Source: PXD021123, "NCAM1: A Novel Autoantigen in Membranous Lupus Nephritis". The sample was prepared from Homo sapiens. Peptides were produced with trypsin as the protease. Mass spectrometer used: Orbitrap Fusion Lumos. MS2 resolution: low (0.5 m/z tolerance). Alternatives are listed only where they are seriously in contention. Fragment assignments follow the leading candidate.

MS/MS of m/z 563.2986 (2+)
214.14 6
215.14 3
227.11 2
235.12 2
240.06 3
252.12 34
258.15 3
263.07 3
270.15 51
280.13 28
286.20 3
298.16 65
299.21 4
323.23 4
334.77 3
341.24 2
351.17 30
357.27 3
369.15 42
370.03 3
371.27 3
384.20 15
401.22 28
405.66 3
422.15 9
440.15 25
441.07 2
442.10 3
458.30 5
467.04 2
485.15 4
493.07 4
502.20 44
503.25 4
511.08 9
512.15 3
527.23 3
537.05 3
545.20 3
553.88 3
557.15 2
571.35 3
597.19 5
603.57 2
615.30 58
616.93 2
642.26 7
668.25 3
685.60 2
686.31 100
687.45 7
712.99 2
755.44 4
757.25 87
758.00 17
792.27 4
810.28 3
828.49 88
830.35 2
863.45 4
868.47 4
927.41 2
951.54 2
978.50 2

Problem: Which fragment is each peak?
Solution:
440.15: y3 +KHR
252.12: b2 +HN
502.20: b4 +SY
615.30: b5 +L
686.31: b6 +A
951.54: b8 +KH
422.15: y3-H2O
235.12: b2-NH3
485.15: b4-NH3
597.19: b5-H2O
668.25: b6-H2O
441.07: y3 isotope
503.25: b4 isotope
687.45: b6 isotope

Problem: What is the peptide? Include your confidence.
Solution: HNSYLAKHR (0.90)

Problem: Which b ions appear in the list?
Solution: b2, b4, b5, b6 and b8.

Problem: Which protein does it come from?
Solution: Zinc finger protein 665 (ZNF665, Q9H7R5), residues 357 to 365.

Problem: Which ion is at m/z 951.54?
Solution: The identity of the m/z 951.54 peak is b8: the first 8 residues (HNSYLAKH), charge 1+.